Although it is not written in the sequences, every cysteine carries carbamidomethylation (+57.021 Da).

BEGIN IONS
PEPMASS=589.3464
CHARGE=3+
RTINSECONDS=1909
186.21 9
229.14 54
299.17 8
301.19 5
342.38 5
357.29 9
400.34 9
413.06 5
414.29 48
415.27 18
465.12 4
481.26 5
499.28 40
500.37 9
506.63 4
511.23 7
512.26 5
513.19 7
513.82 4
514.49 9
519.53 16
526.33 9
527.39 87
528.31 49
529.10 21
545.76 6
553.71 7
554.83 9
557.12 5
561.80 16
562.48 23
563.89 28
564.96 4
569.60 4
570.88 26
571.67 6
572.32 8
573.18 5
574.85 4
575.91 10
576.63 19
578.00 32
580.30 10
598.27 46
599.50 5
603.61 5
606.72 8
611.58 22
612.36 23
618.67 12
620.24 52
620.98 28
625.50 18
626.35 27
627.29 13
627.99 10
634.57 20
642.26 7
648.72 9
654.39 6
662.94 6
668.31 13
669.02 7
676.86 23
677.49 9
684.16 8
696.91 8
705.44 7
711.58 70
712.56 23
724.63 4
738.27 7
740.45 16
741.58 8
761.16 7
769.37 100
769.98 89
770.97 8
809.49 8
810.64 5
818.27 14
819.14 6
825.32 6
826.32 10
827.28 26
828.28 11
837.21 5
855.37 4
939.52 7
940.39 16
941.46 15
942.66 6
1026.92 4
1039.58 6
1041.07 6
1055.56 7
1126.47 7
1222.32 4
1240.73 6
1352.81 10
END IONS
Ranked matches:
  GKDVVVINNSNVLGKPL (0.99)
Precursor error: +4.3 ppm
Share of listed intensity explained: 54%
Backbone bonds with an ion: 14 of 16
Specificity: one end was not made by the enzyme
Order taken from the database: G1-K2
Assigned peaks: b15 2+ = 769.37 | y5 = 527.39 | b7 = 711.58 | y2 = 229.14 | b12 2+ = 620.24 | y4 = 414.29 | b6 = 598.27 | b5 = 499.28 | y6 = 626.35 | b11 2+ = 570.88 | b13 2+ = 676.86 | b7 iso1 = 712.56 | b12-H2O 2+ = 611.58 | y12 2+ = 634.57 | y12-H2O 2+ = 625.50 | y4 iso1 = 415.27 | y7 = 740.45 | b11-H2O 2+ = 561.80 | b16 2+ = 818.27 | y6 iso1 = 627.29 | y11-H2O 2+ = 575.91 | b13 = 1352.81 | b6-H2O = 580.30 | b5 iso1 = 500.37 | b2 = 186.21 | b4 = 400.34 | y3 = 357.29 | y13 2+ = 684.16 | y7 iso1 = 741.58 | b14 2+ = 705.44 | y10 = 1055.56 | b9 = 939.52 | b5-H2O = 481.26 | b3 = 301.19 | b10 2+ = 513.82

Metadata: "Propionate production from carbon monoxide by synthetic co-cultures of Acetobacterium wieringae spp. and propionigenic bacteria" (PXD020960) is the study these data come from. Species listed for the study: Acetobacterium wieringae and Anaerotignum neopropionicum DSM 3847. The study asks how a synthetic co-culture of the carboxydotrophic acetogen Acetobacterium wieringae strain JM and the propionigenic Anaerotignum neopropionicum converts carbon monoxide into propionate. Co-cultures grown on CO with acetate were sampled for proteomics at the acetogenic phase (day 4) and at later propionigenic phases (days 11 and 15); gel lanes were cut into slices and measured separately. Sample conditions: strain: Acetobacterium wieringae strain JM + Anaerotignum neopropionicum DSM 3847; material: cell pellet; treatment: carbon monoxide with 20 mM acetate; medium: basal medium with 1 mM formate, 0.1 g/L yeast extract, 20 mM acetate, CO/N2/CO2 (50:30:20) headspace; time: day 15; extract: SDS lysate, in-gel trypsin digest; fraction: gel slice 3. enzyme=trypsin. For these measurements the instrument was LTQ Orbitrap and fragmentation was done by CID. Fragments were measured at unit resolution, so match them within 0.5 m/z.